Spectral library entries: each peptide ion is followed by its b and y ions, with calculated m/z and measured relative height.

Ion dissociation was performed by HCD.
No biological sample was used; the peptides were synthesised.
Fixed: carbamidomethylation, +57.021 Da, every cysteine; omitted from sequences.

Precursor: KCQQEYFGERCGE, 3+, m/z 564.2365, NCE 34
• [148.060,16] = y1
• [205.082,3] = y2
• [209.099,2] = b3(2+)
• [273.129,4] = b4(2+)
• [289.133,10] = b2
• [337.650,12] = b5(2+)
• [354.142,5] = y6(2+)
• [365.113,7] = y3
• [427.677,11] = y7(2+)
• [521.214,14] = y4
• [545.250,14] = b4
• [650.256,12] = y5
• [663.798,1] = b10(2+)
• [674.293,40] = b5
• [707.278,100] = y6
• [837.356,17] = b6
• [854.346,49] = y7
• [1017.409,8] = y8

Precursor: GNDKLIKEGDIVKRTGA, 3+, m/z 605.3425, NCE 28
• [372.740,33] = y7(2+)
• [458.764,33] = y9(2+)
• [532.320,33] = y5
• [587.333,67] = y11(2+)
• [631.389,67] = y6
• [641.362,33] = b6
• [643.875,67] = y12(2+)
• [700.417,100] = y13(2+)

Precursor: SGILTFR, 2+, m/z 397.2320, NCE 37
• [145.061,11] = b2
• [175.119,46] = y1
• [258.145,7] = b3
• [322.187,15] = y2
• [423.235,52] = y3
• [536.319,100] = y4
• [649.403,9] = y5
• [706.425,8] = y6

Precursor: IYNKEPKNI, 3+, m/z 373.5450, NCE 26
• [132.102,10] = y1
• [236.150,6] = y4(2+)
• [246.145,15] = y2
• [260.150,1] = b4(2+)
• [277.155,10] = b2
• [324.671,5] = b5(2+)
• [364.719,7] = y6(2+)
• [373.198,2] = b6(2+)
• [374.240,8] = y3
• [391.198,2] = b3
• [421.740,34] = y7(2+)
• [437.245,3] = b7(2+)
• [471.293,60] = y4
• [494.267,16] = b8(2+)
• [503.272,100] = y8(2+)
• [519.293,2] = b4
• [600.335,11] = y5
• [648.335,7] = b5
• [728.430,23] = y6
• [842.473,9] = y7
• [873.483,1] = b7

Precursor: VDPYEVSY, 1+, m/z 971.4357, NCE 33
• [182.081,7] = y1
• [215.103,7] = b2
• [269.113,28] = y2
• [312.155,19] = b3
• [368.182,3] = y3
• [475.219,15] = b4
• [497.224,3] = y4
• [604.261,100] = b5
• [703.330,33] = b6
• [757.340,17] = y6
• [790.362,6] = b7

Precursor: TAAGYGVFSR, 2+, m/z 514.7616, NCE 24
• [173.092,75] = b2
• [175.119,2] = y1
• [244.129,20] = b3
• [262.151,4] = y2
• [301.151,10] = b4
• [364.690,7] = y6(2+)
• [393.201,1] = y7(2+)
• [409.219,16] = y3
• [428.719,16] = y8(2+)
• [464.214,6] = b5
• [464.238,2] = y9(2+)
• [508.288,7] = y4
• [565.309,58] = y5
• [620.304,2] = b7
• [728.373,21] = y6
• [785.394,59] = y7
• [856.431,100] = y8
• [927.468,4] = y9

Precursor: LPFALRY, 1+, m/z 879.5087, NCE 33
• [211.144,29] = b2
• [338.182,20] = y2
• [358.213,34] = b3
• [429.250,100] = b4
• [451.266,14] = y3
• [522.303,9] = y4
• [542.334,32] = b5
• [669.372,18] = y5
• [698.435,71] = b6
• [766.425,13] = y6

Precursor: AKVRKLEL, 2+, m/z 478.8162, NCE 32
• [132.102,18] = y1
• [200.139,17] = b2
• [261.145,3] = y2
• [299.208,5] = b3
• [348.748,28] = b6(2+)
• [413.269,86] = b7(2+)
• [443.298,23] = y7(2+)
• [455.309,9] = b4
• [502.324,6] = y4
• [583.404,22] = b5
• [658.425,23] = y5
• [696.488,35] = b6
• [757.493,100] = y6
• [825.531,19] = b7
• [885.588,8] = y7

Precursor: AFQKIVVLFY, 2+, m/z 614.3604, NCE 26
• [182.081,38] = y1
• [219.113,6] = b2
• [329.150,87] = y2
• [347.171,4] = b3
• [393.747,5] = b7(2+)
• [442.234,5] = y3
• [450.289,13] = b8(2+)
• [475.266,4] = b4
• [505.308,2] = y8(2+)
• [523.823,5] = b9(2+)
• [541.302,5] = y4
• [588.350,9] = b5
• [640.370,1] = y5
• [687.419,24] = b6
• [786.487,47] = b7
• [881.549,7] = y7
• [899.571,100] = b8
• [1009.608,7] = y8
• [1046.640,30] = b9

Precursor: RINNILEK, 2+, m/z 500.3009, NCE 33
• [147.113,67] = y1
• [249.643,2] = b4(2+)
• [270.192,2] = b2
• [276.155,23] = y2
• [306.185,10] = b5(2+)
• [384.235,9] = b3
• [389.239,13] = y3
• [498.278,100] = b4
• [611.362,81] = b5
• [724.446,70] = b6
• [853.489,49] = b7

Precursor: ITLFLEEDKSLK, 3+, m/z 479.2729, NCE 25
• [147.113,7] = y1
• [215.139,31] = b2
• [347.229,3] = y3
• [424.722,2] = y7(2+)
• [475.324,3] = y4
• [481.264,15] = y8(2+)
• [554.798,50] = y9(2+)
• [590.351,3] = y5
• [611.340,100] = y10(2+)
• [661.864,99] = y11(2+)
• [719.393,7] = y6
• [848.436,18] = y7
• [961.520,18] = y8
• [1108.589,8] = y9

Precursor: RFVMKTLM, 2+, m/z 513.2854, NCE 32
• [150.058,26] = y1
• [263.142,28] = y2
• [304.177,3] = b2
• [331.694,3] = b5(2+)
• [382.218,34] = b6(2+)
• [403.245,14] = b3
• [438.760,32] = b7(2+)
• [492.285,5] = y4
• [534.286,42] = b4
• [662.381,100] = b5
• [763.428,27] = b6
• [876.512,6] = b7